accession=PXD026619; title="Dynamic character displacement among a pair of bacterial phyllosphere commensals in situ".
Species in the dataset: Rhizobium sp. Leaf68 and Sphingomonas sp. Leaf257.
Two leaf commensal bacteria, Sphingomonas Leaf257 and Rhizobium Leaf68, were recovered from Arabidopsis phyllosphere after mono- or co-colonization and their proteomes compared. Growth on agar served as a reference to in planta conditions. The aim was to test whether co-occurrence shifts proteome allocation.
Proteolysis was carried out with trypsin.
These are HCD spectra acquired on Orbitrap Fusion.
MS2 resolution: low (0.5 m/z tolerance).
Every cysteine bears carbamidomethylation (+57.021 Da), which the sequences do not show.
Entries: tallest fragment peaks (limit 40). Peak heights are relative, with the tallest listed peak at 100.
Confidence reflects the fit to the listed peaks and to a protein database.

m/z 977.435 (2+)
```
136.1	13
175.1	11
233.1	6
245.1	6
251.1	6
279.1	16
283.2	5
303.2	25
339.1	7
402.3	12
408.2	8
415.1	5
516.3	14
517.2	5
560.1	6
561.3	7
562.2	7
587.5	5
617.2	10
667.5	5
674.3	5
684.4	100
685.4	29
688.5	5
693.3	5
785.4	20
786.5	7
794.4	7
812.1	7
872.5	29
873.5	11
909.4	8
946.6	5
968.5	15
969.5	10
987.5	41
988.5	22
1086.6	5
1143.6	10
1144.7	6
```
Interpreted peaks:
175.1 → y1 +R
303.2 → y2 +Q
402.3 → y3 +V
516.3 → y4 +N
587.5 → y5 +A
684.4 → y6 +P
785.4 → y7 +T
872.5 → y8 +S
987.5 → y9 +D
1086.6 → y10 +V
1143.6 → y11 +G
688.5 → y13^2 +MT
279.1 → b2 +YD
408.2 → b3 +E
667.5 → y6-NH3
561.3 → b5-H2O
562.2 → b5-NH3
693.3 → b6-NH3
794.4 → b7-NH3
251.1 → a2
968.5 → prec-H2O^2
517.2 → y4 M+1
685.4 → y6 M+1
786.5 → y7 M+1
873.5 → y8 M+1
988.5 → y9 M+1
1144.7 → y11 M+1
Possible sequences:
  YDENGMTGVDSTPANVQR - 99%
PTMs: none
Molecular formula: C79H124N24O32S
Intensity explained: 82%
Backbone bonds with an ion: 14 of 17
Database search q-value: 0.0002
Precursor neutral mass: 1952.855 Da
Residues the ladder does not order: Y1-D2, N4-G5, M6-T7